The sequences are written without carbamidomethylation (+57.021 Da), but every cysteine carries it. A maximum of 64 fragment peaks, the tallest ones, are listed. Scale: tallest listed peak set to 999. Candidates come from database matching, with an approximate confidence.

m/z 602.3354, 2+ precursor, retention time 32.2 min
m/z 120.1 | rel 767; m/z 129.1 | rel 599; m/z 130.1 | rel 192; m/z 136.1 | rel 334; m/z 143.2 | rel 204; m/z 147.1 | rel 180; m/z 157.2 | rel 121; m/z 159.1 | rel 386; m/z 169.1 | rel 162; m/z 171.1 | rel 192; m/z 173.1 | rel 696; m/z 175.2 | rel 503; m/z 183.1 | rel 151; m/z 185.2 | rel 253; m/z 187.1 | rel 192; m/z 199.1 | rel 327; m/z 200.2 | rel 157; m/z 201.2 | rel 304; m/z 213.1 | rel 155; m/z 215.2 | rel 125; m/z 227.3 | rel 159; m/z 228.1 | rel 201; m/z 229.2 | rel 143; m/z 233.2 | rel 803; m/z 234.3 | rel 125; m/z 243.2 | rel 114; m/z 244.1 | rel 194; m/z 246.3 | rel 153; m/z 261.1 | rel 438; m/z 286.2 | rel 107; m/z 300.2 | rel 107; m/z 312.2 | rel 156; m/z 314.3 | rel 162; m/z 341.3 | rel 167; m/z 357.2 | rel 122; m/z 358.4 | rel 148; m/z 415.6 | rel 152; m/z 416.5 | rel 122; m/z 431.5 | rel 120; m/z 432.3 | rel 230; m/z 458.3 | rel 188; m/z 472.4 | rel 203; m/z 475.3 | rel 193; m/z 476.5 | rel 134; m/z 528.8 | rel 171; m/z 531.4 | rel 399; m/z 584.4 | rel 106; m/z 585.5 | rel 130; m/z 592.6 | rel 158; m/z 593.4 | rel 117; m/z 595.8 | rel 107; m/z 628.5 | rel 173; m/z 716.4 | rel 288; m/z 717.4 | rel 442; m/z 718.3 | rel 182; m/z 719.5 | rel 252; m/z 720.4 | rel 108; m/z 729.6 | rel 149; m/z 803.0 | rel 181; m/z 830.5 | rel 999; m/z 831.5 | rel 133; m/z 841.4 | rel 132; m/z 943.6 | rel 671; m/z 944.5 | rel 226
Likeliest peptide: FLINIQYHR [confident, 99%]
Matched intensity: 36%
Cleavages seen: 7 of 8
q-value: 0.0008
Protein match: Large ribosomal subunit protein bL28 (rpmB, P57188)
Measured neutral mass: 1202.656 Da
Peak identities: {"Imm-Y": 136.1, "y1-H2O": 157.2, "y1": 175.2, "a2": 233.2, "b2-H2O": 243.2, "b2": 261.1, "y2": 312.2, "y7²⁺": 472.4, "y3": 475.3, "y8²⁺": 528.8, "b5-NH3": 584.4, "parent-H2O²⁺": 593.4, "y5": 716.4, "b6": 729.6, "y6": 830.5, "y6 isotope": 831.5, "y7": 943.6, "y7 isotope": 944.5}

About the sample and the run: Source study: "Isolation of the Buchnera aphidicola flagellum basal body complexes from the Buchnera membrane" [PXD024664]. Sample from Buchnera aphidicola str. APS (Acyrthosiphon pisum). Experimental condition: strain: APS (symbiont of Acyrthosiphon pisum); material: Buchnera cells isolated from pea aphids; host: Acyrthosiphon pisum line LSR1, 4th instar. The peptides come from proteins digested with trypsin. Recorded on Orbitrap Fusion. MS2 resolution: low (0.5 m/z tolerance).